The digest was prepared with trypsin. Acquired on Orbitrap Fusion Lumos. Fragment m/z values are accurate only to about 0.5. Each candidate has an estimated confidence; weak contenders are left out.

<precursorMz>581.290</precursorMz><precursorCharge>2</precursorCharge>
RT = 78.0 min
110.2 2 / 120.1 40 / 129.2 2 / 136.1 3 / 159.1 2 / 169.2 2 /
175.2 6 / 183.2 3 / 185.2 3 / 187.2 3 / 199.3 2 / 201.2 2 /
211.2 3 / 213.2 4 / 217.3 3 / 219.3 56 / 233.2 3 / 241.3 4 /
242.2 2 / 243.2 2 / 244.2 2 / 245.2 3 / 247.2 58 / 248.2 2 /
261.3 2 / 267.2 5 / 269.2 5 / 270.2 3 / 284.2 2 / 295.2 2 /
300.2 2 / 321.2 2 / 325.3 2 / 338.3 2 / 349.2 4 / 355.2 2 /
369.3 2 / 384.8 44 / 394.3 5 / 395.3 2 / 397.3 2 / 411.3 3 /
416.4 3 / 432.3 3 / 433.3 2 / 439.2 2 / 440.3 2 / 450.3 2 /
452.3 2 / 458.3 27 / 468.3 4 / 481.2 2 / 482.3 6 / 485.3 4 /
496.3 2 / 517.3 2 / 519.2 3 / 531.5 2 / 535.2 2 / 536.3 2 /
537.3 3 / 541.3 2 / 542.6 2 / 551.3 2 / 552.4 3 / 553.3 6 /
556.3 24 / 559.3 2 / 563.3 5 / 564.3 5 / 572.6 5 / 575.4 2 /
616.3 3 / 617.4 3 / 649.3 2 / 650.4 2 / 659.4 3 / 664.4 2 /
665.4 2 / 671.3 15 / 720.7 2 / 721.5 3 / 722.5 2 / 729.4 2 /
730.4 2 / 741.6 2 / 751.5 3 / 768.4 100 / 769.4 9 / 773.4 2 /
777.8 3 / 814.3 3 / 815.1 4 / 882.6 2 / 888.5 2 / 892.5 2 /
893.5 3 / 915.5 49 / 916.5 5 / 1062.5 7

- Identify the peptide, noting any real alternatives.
  VFFPDAFYR, probability 99%

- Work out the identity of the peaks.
  175.2 [y1], 338.3 [y2], 485.3 [y3], 556.3 [y4], 671.3 [y5], 768.4 [y6], 384.8 [y6²⁺], 915.5 [y7], 458.3 [y7²⁺], 1062.5 [y8], 247.2 [b2], 394.3 [b3], 321.2 [y2-NH3], 468.3 [y3-NH3], 659.4 [b6-H2O], 219.3 [a2], 120.1 [immonium F], 136.1 [immonium Y], 769.4 [y6 isotope], 916.5 [y7 isotope]